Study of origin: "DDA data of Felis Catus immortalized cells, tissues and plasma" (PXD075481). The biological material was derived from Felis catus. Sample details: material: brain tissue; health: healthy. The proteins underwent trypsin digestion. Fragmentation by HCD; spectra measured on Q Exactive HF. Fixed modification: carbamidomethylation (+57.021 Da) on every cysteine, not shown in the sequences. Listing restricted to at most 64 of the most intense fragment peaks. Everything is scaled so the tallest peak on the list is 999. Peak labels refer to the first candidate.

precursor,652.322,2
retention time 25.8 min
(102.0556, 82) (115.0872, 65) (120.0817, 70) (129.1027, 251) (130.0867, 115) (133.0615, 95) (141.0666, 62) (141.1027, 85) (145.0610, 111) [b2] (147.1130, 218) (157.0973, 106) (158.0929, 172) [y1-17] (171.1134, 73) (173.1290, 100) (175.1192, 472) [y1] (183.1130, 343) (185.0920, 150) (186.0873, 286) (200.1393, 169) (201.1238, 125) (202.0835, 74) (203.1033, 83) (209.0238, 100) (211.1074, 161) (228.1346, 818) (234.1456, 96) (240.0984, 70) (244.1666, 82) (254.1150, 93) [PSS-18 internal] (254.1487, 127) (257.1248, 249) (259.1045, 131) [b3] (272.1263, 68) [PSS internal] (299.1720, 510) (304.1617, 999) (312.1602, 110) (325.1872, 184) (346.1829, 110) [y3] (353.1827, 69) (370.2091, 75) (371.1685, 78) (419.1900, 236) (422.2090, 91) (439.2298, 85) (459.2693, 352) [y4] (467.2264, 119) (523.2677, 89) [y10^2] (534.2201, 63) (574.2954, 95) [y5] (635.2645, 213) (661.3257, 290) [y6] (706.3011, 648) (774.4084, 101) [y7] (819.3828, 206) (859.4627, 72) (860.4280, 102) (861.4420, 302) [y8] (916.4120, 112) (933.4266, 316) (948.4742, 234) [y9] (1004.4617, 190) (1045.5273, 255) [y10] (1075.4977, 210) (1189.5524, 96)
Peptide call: SGNPSSLSDIGNR (0.99)
Mods: none | Formula: C51H86N18O22 | Theoretical neutral mass: 1302.6164 Da | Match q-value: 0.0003 | Source protein: Voltage-dependent L-type calcium channel subunit beta-3 (CACNB3, A0ABI8AJR0) | Position in protein: 138-150 | Protein's organism: Felis catus | Stretches of unproven order: S1-G2, G11-N12
Looks chimeric with: INAANIATDDER (2+), giving b2 228.1346, b3 299.1720, y2 304.1617, b4 370.2091, y3 419.1900, y5 635.2645, y6 706.3011, y7 819.3828, y8 933.4266, y9 1004.4617, y10 1075.4977, y11 1189.5524